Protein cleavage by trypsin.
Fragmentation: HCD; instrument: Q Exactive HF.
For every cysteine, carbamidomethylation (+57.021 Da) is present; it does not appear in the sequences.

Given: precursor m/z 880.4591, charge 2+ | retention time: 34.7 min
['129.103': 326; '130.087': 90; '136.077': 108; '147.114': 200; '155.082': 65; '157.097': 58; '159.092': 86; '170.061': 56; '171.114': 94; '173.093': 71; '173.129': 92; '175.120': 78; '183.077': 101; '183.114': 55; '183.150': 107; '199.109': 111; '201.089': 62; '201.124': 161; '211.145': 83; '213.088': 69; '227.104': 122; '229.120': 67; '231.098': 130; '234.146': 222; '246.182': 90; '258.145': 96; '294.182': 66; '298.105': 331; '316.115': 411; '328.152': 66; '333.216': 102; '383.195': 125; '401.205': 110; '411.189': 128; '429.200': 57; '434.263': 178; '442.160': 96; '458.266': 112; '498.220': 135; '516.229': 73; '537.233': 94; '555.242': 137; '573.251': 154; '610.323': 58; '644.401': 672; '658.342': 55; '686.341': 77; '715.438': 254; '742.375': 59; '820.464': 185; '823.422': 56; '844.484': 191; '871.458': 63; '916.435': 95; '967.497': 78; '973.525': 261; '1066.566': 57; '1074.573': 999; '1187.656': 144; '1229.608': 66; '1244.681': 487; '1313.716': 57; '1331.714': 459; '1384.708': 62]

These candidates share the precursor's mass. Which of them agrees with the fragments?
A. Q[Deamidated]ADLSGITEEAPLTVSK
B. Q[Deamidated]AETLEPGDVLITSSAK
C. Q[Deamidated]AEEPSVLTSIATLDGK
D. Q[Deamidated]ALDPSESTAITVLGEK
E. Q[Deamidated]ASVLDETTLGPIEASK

Q[Deamidated]ADLSGITEEAPLTVSK, labeled A.

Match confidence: very strong
Fragment ions: 129.103 y(1)-18, 130.087 y(1)-17, 147.114 y(1), 171.114 int(GI), 173.093 a(2), 173.129 int(LS-28), 183.077 b(2)-18, 183.114 int(LS-18), 183.150 int(PL-28), 201.089 b(2), 201.124 int(LS), 211.145 int(PL), 213.088 int(TE-18), 229.120 int(DL), 231.098 int(TE), 234.146 y(2), 258.145 int(LSG), 298.105 b(3)-18, 316.115 b(3), 333.216 y(3), 401.205 a(4), 411.189 b(4)-18, 429.200 b(4), 434.263 y(4), 498.220 b(5)-18, 516.229 b(5), 555.242 b(6)-18, 573.251 b(6), 644.401 y(6), 658.342 a(7), 686.341 b(7), 715.438 y(7), 844.484 y(8), 871.458 prec-18(2+), 916.435 b(9), 973.525 y(9), 1074.573 y(10), 1187.656 y(11), 1244.681 y(12), 1331.714 y(13)